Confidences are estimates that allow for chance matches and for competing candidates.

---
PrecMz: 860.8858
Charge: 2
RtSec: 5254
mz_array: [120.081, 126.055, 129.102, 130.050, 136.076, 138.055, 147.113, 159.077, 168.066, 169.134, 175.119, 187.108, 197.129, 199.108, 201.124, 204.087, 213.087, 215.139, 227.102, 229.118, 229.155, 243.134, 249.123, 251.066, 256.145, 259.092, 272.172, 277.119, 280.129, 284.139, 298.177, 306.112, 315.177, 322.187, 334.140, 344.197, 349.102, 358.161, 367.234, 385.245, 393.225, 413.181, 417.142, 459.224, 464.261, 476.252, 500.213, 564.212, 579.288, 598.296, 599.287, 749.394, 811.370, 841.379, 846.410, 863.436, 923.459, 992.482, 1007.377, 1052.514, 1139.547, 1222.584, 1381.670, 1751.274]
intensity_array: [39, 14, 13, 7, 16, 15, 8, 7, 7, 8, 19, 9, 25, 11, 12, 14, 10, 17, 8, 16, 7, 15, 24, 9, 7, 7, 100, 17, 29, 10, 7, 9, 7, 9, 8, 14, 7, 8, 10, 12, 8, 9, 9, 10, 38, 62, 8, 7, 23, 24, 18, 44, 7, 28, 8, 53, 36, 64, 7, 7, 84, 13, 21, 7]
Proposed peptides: {"FEGTM(+15.99)FENGIDAAFR": 0.99}
Modifications: oxidation on M5 | Chemical formula: C76H109N19O25S | Calculated mass: 1719.7563 Da | Intensity explained: 40% | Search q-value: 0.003 | Order taken from the database: F1-E2, T4-M5, G9-I10
Fragment assignments:
  175.119 y1+
  322.187 y2+
  393.225 y3+
  464.261 y4+
  579.288 y5+
  749.394 y7+
  863.436 y8+
  992.482 y9+
  1139.547 y10+
  277.119 b2+
  334.140 b3+
  846.410 y8-NH3+
  1222.584 y11-CH4SO+
  564.212 b5-H2O+
  249.123 a2+
  306.112 GTM(+15.99) internal
  120.081 imm(F)

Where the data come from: The proteins had been digested by trypsin. The measurements were made on Q Exactive.